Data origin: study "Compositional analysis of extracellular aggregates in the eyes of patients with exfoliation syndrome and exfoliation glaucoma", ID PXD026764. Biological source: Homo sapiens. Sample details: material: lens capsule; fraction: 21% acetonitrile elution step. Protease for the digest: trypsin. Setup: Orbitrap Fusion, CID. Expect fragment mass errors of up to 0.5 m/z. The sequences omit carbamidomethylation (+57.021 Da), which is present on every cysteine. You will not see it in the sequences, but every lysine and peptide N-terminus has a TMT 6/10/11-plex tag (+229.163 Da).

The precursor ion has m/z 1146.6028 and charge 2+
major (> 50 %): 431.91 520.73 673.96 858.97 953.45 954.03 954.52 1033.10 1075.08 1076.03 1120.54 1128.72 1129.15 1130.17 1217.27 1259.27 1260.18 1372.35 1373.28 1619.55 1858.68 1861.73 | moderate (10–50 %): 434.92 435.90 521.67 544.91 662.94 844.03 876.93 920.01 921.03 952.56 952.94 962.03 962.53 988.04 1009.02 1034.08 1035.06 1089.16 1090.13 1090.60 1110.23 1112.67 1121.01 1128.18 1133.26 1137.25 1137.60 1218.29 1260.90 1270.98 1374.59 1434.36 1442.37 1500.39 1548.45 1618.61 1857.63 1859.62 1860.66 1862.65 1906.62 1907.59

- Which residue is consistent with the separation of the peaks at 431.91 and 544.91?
  The match is leucine or isoleucine (L/I): gap 113.00, residue mass 113.08.

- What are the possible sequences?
  * SDLEANSEALIQEIDFLR, probability 95%

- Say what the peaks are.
  1075.08 -> b8; 673.96 -> b4; 1372.35 -> b11; 1217.27 -> y10; 1259.27 -> b10; 1033.10 -> y8; 1260.18 -> b10 isotope; 431.91 -> b2; 858.97 -> b6; 1373.28 -> b11 isotope; 1858.68 -> b15 isotope; 1857.63 -> b15; 920.01 -> y7; 434.92 -> y3; 1500.39 -> b12; 1218.29 -> y10 isotope; 1618.61 -> y14; 544.91 -> b3; 988.04 -> y17++; 1137.25 -> prec-H2O++; 662.94 -> y5; 1034.08 -> y8 isotope

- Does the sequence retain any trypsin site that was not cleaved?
  Zero.

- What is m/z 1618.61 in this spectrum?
  The ion at m/z 1618.61 is y14, corresponding to the last 14 residues (ANSEALIQEIDFLR), charge 1+.